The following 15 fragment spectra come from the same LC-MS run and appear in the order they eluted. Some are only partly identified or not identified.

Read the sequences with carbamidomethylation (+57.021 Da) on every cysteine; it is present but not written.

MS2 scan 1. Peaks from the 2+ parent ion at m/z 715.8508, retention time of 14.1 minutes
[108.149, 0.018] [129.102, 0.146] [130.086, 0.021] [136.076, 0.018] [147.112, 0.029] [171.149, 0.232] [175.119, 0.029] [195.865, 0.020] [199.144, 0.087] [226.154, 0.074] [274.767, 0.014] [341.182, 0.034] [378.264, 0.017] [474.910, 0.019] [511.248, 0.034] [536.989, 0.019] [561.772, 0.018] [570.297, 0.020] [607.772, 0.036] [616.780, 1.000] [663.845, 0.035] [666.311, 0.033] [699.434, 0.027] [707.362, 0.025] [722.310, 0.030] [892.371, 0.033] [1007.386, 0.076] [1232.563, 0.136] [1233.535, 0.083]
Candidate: VVPKDHEDSNYK, fairly confident
Matched intensity: 82%
Backbone bonds with an ion: 5 of 11
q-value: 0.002
Precursor neutral mass: 1429.687 Da
Residues the ladder does not order: P3-D5, H6-D8, S9-Y11
Explained peaks: y1-H2O (129.102); y1-NH3 (130.086); imm Y (136.076); y1 (147.112); a2 (171.149); b2 (199.144); internal PK (226.154); internal PKD (341.182); y4 (511.248); y10-H2O^2 (607.772); y10^2 (616.780); y11^2 (666.311); internal PKDHED (722.310); y7 (892.371); y10 (1232.563)

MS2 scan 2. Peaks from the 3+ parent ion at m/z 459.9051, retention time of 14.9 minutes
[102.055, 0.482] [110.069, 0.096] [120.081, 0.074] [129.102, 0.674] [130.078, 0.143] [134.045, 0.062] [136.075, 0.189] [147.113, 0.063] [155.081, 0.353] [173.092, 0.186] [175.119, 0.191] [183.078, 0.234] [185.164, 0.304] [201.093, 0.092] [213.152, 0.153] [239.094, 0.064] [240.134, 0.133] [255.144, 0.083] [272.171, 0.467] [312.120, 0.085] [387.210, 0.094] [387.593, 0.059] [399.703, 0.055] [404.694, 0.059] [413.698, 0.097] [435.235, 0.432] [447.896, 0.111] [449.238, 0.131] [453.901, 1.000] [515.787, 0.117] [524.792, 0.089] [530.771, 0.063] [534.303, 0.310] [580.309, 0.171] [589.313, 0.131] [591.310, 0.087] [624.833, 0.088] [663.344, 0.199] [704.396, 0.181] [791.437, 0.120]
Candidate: EAEEKKEVYPR, confident
Matched intensity: 60%
Backbone bonds with an ion: 9 of 10
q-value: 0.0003
Precursor neutral mass: 1376.693 Da
Residues the ladder does not order: E4-K5
Explained peaks: a1 (102.055); imm Y (136.075); a2 (173.092); y1 (175.119); b2-H2O (183.078); y2-NH3 (255.144); y2 (272.171); b3-H2O (312.120); b7-H2O^2 (413.698); y3 (435.235); p-H2O^3 (453.901); y8-H2O^2 (515.787); y8^2 (524.792); y4 (534.303); y9-H2O^2 (580.309); y9^2 (589.313); y10^2 (624.833); y5 (663.344); y6 (791.437)

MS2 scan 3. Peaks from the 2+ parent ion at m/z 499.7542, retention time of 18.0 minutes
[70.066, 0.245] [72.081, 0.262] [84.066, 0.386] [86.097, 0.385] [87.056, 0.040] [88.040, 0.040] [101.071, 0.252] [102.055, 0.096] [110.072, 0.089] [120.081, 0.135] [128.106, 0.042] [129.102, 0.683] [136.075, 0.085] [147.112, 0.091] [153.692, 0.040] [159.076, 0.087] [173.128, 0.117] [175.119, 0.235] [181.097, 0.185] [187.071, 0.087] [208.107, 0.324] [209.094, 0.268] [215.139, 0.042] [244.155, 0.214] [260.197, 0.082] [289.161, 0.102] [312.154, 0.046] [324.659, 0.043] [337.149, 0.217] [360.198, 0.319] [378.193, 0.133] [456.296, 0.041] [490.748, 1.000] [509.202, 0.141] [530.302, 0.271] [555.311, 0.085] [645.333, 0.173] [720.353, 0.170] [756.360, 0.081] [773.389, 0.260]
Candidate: QPQDGLANR, confident
Matched intensity: 59%
Backbone bonds with an ion: 6 of 8
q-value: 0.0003
Precursor neutral mass: 997.494 Da
Residues the ladder does not order: Q1-P2, G5-L6
Explained peaks: imm P (70.066); imm L/I (86.097); imm N (87.056); imm D (88.040); a1 (101.071); y1 (175.119); b2-H2O (208.107); b2-NH3 (209.094); y2 (289.161); b3-NH3 (337.149); y3 (360.198); y7-H2O^2 (378.193); p-H2O^2 (490.748); b5-NH3 (509.202); y5 (530.302); y6 (645.333); y7-NH3 (756.360); y7 (773.389)

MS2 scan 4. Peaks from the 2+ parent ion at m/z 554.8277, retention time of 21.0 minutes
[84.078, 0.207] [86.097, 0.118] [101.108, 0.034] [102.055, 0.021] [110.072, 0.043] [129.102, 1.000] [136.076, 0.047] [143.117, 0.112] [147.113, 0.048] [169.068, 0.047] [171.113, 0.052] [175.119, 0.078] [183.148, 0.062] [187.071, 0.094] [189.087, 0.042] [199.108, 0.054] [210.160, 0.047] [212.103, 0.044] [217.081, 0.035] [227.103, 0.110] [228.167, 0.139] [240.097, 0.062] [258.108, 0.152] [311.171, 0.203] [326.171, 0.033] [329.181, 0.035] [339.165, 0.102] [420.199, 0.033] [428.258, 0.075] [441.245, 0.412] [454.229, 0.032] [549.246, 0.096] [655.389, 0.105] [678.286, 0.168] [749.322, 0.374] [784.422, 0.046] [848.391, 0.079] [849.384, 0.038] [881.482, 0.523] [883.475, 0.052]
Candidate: KVPEVQPGVR, confident
Matched intensity: 31%
Backbone bonds with an ion: 5 of 9
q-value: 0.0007
Precursor neutral mass: 1107.641 Da
Residues the ladder does not order: K1-V2, V5-Q6, P7-V9
Explained peaks: a1 (101.108); imm E (102.055); y1 (175.119); b2-H2O (210.160); b2 (228.167); internal VPE (326.171); y4 (428.258); y8^2 (441.245); internal PEVQ (454.229); y6 (655.389); y7 (784.422); y8 (881.482)
Apparently also in the isolation window: EGAVAEENMR [z=2] - b2 (187.071); b3 (258.108); y3 (420.199); y4 (549.246); y5 (678.286); y6 (749.322); y7 (848.391)

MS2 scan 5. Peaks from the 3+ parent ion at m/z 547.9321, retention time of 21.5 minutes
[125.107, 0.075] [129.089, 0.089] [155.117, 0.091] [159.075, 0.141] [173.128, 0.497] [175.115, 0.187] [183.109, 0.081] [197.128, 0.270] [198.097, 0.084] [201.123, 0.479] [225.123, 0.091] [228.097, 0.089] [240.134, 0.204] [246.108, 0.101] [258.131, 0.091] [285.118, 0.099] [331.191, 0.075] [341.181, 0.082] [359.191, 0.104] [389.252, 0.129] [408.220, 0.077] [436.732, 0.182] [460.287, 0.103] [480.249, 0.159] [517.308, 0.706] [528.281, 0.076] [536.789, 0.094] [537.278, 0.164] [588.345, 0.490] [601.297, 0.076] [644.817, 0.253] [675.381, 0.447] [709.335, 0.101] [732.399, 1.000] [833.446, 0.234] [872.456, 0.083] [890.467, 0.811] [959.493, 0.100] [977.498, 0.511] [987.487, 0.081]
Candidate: [-17.0265]-QIESQETDRGDRPK, fairly confident
Matched intensity: 9%
Backbone bonds with an ion: 3 of 13
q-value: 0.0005
Precursor neutral mass: 1640.774 Da
Residues the ladder does not order: Q1-I2, Q5-K14
Explained peaks: a2 (197.128); b2 (225.123); y10^2 (601.297); y11^2 (644.817); y12^2 (709.335)

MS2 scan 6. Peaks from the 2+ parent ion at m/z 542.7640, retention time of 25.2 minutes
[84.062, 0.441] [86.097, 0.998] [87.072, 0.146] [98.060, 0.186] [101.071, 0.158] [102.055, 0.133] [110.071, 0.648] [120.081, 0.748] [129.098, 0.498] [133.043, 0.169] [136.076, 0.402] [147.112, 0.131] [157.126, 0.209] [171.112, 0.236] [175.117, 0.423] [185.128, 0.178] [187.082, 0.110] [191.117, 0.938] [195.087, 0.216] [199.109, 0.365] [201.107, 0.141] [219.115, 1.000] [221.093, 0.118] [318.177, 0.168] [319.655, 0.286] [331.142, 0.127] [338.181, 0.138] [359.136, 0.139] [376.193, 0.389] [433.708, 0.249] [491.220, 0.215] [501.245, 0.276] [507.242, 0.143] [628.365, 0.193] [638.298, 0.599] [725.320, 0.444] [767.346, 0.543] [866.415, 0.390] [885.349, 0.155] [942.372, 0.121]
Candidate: AFVEHYYR, confident
Matched intensity: 54%
Backbone bonds with an ion: 7 of 7
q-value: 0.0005
Precursor neutral mass: 1083.513 Da
Residues the ladder does not order: none
Explained peaks: imm E (102.055); imm H (110.071); imm F (120.081); imm Y (136.076); y1 (175.117); a2 (191.117); b2 (219.115); b3 (318.177); y4^2 (319.655); y2 (338.181); y6^2 (433.708); y3 (501.245); y7^2 (507.242); y4 (638.298); y5 (767.346); y6 (866.415)

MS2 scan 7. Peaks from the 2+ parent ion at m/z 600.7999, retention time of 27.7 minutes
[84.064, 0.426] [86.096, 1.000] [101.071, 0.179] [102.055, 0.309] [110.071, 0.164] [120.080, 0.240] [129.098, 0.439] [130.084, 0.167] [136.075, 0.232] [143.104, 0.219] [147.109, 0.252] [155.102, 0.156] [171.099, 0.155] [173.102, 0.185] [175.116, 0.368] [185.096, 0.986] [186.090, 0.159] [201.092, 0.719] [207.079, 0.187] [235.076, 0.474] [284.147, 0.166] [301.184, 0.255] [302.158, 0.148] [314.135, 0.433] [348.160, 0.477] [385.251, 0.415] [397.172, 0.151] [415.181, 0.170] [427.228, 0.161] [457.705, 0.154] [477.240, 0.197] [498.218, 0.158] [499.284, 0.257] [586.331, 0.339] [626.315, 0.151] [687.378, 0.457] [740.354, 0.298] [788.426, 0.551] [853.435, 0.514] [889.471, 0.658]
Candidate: M[+15.9949]SILNTAGSYK, fairly confident
Matched intensity: 28%
Backbone bonds with an ion: 4 of 10
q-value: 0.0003
Precursor neutral mass: 1199.585 Da
Residues the ladder does not order: M1-S2, T6-K11
Explained peaks: imm L/I (86.096); y1-NH3 (130.084); imm Y (136.075); a2 (207.079); b2 (235.076); b3 (348.160); y8^2 (427.228); y6 (626.315); y7 (740.354); y8 (853.435)

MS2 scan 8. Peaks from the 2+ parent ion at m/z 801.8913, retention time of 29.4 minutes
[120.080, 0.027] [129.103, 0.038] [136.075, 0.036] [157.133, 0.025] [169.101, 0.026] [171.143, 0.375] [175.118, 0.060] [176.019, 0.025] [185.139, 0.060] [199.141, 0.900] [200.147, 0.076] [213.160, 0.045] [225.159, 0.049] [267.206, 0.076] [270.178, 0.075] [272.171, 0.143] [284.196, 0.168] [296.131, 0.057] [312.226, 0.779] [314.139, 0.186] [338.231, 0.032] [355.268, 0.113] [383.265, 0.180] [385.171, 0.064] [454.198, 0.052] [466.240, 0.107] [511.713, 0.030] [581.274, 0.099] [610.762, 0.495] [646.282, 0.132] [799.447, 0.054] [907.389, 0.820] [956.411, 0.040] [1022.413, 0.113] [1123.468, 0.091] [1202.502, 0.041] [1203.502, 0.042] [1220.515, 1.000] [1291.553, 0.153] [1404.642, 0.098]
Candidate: VVLAPTDPNDDYQR, confident
Matched intensity: 80%
Backbone bonds with an ion: 9 of 13
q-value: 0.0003
Precursor neutral mass: 1601.768 Da
Residues the ladder does not order: P8-D10, Y12-Q13
Explained peaks: imm Y (136.075); y1 (175.118); b2 (199.141); internal VL (213.160); internal VLA (284.196); b3 (312.226); a4 (355.268); b4 (383.265); internal APTD (385.171); y7^2 (454.198); y3 (466.240); y8^2 (511.713); y4 (581.274); y10^2 (610.762); y11^2 (646.282); y7 (907.389); y8 (1022.413); y9 (1123.468); y10-H2O (1202.502); y10-NH3 (1203.502); y10 (1220.515); y11 (1291.553); y12 (1404.642)

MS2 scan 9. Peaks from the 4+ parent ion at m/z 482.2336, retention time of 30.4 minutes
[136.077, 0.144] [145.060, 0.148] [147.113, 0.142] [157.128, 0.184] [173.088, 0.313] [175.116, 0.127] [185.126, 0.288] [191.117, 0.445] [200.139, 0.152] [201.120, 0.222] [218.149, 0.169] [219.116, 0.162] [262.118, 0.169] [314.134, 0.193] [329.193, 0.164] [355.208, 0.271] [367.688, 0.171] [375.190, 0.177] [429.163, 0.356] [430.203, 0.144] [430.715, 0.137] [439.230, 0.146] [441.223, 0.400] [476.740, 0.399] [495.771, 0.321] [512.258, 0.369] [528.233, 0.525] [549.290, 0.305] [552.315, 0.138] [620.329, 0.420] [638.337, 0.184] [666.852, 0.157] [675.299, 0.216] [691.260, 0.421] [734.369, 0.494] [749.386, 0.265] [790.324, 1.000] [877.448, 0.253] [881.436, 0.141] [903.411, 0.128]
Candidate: VPSEDFDLAAFNAGHHAK, confident
Matched intensity: 61%
Backbone bonds with an ion: 12 of 17
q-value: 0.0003
Precursor neutral mass: 1924.905 Da
Residues the ladder does not order: V1-D5, G14-H15
Explained peaks: y1 (147.113); y2-H2O (200.139); y2 (218.149); internal FN (262.118); internal PSE (314.134); y3 (355.208); y7^2 (367.688); internal PSED (429.163); y8^2 (441.223); y9^2 (476.740); y10^2 (512.258); b5 (528.233); y5 (549.290); y6 (620.329); b6 (675.299); internal PSEDFD (691.260); y7 (734.369); b7 (790.324); y8 (881.436); b8 (903.411)

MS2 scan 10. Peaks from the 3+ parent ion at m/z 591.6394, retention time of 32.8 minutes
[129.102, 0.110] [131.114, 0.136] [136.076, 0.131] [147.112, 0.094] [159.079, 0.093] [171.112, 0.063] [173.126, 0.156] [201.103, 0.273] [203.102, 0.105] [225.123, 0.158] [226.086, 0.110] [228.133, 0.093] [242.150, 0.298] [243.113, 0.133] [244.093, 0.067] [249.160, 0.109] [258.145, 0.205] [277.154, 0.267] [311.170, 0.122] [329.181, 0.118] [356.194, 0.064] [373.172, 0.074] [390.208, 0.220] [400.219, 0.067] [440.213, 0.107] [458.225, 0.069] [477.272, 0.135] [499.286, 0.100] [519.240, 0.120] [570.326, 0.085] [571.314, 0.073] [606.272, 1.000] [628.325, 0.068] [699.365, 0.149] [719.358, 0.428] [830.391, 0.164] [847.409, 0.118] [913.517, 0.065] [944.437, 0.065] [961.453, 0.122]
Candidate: LQSAVAELNQISENEK, confident
Matched intensity: 64%
Backbone bonds with an ion: 12 of 15
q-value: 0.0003
Precursor neutral mass: 1771.896 Da
Residues the ladder does not order: L1-Q2, E13-E15
Explained peaks: y1-H2O (129.102); y1 (147.112); internal AV (171.112); b2-NH3 (225.123); internal LN (228.133); b2 (242.150); internal EN (244.093); y2-H2O (258.145); b3-H2O (311.170); b3 (329.181); internal LNQ (356.194); y3-NH3 (373.172); b4 (400.219); internal QISE (458.225); b5 (499.286); y4 (519.240); b6 (570.326); y5 (606.272); b7 (699.365); y6 (719.358); y7-NH3 (830.391); y7 (847.409); y8-NH3 (944.437); y8 (961.453)

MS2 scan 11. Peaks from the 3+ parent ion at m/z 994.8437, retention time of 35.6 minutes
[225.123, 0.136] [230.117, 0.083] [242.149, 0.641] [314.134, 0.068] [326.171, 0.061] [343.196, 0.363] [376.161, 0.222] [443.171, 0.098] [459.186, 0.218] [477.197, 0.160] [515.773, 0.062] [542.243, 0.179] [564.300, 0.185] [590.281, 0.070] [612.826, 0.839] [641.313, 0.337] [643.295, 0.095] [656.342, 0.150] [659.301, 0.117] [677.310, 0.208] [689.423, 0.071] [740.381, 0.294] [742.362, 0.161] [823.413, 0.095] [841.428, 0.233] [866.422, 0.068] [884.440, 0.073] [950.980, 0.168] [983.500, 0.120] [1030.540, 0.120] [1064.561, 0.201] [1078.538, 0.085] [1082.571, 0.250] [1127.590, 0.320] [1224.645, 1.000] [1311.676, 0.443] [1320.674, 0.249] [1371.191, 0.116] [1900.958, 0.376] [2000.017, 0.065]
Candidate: IQTPTDEVVVPYDTLSPPPEDLEATKK, fairly confident
Matched intensity: 81%
Backbone bonds with an ion: 10 of 26
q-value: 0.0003
Precursor neutral mass: 2981.509 Da
Residues the ladder does not order: I1-Q2, P4-V8, P11-L15, P19-D21, L22-K27
Explained peaks: b2-NH3 (225.123); b2 (242.149); internal PTD (314.134); b3-NH3 (326.171); b3 (343.196); internal PYDT (477.197); y9^2 (515.773); internal PTDEV (542.243); y10^2 (564.300); internal PYDTL (590.281); y11^2 (612.826); internal PTDEVV (641.313); y12^2 (656.342); internal PYDTLS (677.310); y6 (689.423); b8-H2O (866.422); b8 (884.440); y17^2 (950.980); b9 (983.500); y9 (1030.540); b10-H2O (1064.561); b10 (1082.571); y10 (1127.590); y11 (1224.645); y12 (1311.676); y24^2 (1320.674); y25^2 (1371.191); y17 (1900.958); y18 (2000.017)

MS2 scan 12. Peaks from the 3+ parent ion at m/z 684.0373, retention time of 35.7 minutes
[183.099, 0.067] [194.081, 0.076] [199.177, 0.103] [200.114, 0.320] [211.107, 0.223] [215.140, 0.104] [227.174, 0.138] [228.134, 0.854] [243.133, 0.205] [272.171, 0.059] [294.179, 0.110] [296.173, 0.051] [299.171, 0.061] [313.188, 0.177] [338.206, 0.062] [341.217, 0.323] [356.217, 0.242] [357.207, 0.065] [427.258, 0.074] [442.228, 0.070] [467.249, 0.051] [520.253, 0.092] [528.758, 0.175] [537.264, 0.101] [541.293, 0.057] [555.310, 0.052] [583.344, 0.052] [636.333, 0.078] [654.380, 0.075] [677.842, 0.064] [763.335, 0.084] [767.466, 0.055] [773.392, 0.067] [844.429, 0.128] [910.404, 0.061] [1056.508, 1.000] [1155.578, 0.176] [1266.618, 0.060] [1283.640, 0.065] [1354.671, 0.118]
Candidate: VQLLEIAQVPDAHVNEFK, confident
Matched intensity: 81%
Backbone bonds with an ion: 12 of 17
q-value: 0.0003
Precursor neutral mass: 2049.090 Da
Residues the ladder does not order: V1-Q2, L4-E5, P10-D11, N15-E16, F17-K18
Explained peaks: b2-NH3 (211.107); internal LE-CO (215.140); internal LL (227.174); b2 (228.134); internal LE (243.133); y2 (294.179); internal AQV (299.171); internal IAQ (313.188); internal LLE-H2O (338.206); b3 (341.217); internal LLE (356.217); internal LEIA (427.258); internal EIAQ (442.228); internal PDAHV (520.253); y9^2 (528.758); y4 (537.264); b5 (583.344); y5 (636.333); y12^2 (677.842); b7 (767.466); y6 (773.392); y7 (844.429); y9 (1056.508); y10 (1155.578); y11-NH3 (1266.618); y11 (1283.640); y12 (1354.671)

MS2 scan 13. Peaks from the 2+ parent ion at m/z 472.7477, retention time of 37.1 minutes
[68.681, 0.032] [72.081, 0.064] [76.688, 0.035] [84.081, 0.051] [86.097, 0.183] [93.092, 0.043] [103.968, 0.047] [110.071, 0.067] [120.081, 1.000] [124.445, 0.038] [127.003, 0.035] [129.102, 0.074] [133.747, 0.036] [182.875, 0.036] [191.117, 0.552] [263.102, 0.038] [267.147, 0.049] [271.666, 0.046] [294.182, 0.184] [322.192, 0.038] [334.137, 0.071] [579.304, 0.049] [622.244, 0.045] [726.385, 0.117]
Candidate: AFFDAVFK, fairly confident
Matched intensity: 75%
Backbone bonds with an ion: 3 of 7
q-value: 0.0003
Precursor neutral mass: 943.481 Da
Residues the ladder does not order: A1-F2, D4-V6, F7-K8
Explained peaks: imm V (72.081); imm K-NH3 (84.081); imm F (120.081); y1-H2O (129.102); a2 (191.117); internal FD (263.102); y2 (294.182); internal FDA (334.137); y5 (579.304); y6 (726.385)

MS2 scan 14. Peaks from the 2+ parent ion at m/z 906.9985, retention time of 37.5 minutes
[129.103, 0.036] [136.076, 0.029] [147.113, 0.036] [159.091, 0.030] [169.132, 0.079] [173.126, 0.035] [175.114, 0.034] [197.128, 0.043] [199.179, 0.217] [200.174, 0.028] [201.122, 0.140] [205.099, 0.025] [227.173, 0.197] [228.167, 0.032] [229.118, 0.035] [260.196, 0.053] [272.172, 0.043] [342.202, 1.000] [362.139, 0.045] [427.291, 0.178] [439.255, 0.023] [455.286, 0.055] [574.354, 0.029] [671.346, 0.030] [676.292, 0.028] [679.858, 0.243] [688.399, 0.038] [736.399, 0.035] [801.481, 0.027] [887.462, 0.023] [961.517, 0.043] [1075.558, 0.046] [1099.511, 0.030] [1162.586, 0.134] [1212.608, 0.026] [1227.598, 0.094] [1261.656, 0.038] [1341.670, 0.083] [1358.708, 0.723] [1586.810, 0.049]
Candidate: LIDIPVSNCLNSNILK, confident
Matched intensity: 88%
Backbone bonds with an ion: 12 of 15
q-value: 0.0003
Precursor neutral mass: 1811.982 Da
Residues the ladder does not order: S12-I14
Explained peaks: y1-H2O (129.103); y1 (147.113); internal PV-CO (169.132); internal PV (197.128); a2 (199.179); internal ID-CO (201.122); b2 (227.173); internal ID (229.118); y2 (260.196); b3 (342.202); a4 (427.291); internal IDIP (439.255); b4 (455.286); y5 (574.354); y12-NH3^2 (671.346); y12^2 (679.858); y6 (688.399); y13^2 (736.399); y7 (801.481); y8 (961.517); y9 (1075.558); y10 (1162.586); y11 (1261.656); y12-NH3 (1341.670); y12 (1358.708); y14 (1586.810)

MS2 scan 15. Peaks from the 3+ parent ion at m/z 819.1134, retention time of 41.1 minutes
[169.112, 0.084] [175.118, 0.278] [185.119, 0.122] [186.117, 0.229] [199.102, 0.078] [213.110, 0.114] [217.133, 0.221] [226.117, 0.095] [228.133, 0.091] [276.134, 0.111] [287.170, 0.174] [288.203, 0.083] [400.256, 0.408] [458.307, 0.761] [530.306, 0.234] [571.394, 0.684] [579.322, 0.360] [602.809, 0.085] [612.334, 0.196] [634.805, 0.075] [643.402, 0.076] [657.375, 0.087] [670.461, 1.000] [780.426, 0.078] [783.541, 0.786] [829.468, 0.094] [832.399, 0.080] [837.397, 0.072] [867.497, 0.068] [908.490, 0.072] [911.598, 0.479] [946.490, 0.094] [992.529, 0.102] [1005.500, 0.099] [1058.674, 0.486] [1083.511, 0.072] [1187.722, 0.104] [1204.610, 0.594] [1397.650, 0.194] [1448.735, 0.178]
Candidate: TGKLPDPASTDNAEFQIVLGIIR, tentative / TGKLPDPASTDNAEFQIVLGLIR, tentative
Precursor neutral mass: 2454.318 Da
Explained peaks for the first candidate: y1 (175.118); internal FQ (276.134); b3 (287.170); y2 (288.203); b4 (400.256); y4 (458.307); y5 (571.394); b6 (612.334); b13^2 (634.805); y6 (670.461); b8 (780.426); y7 (783.541); y8 (911.598); y9 (1058.674); b11 (1083.511); y10 (1187.722); b14 (1397.650)

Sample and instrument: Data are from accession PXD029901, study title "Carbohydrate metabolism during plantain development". Biological source: Musa AAB Group. Fruit pulp proteomes of two plantain banana cultivars were followed from bunch emergence to maturity to study starch and sugar synthesis and breakdown. Five plants per cultivar were sampled repeatedly, one fruit per plant, at successive weeks after bunch emergence (6 to 12 weeks analysed by proteomics), combined with metabolite quantification and flux modelling. The sample: material: fruit pulp; extract: phenol extraction, ammonium acetate precipitation, tryptic digest. Enzymatic digestion was performed using trypsin. Recorded on Q Exactive.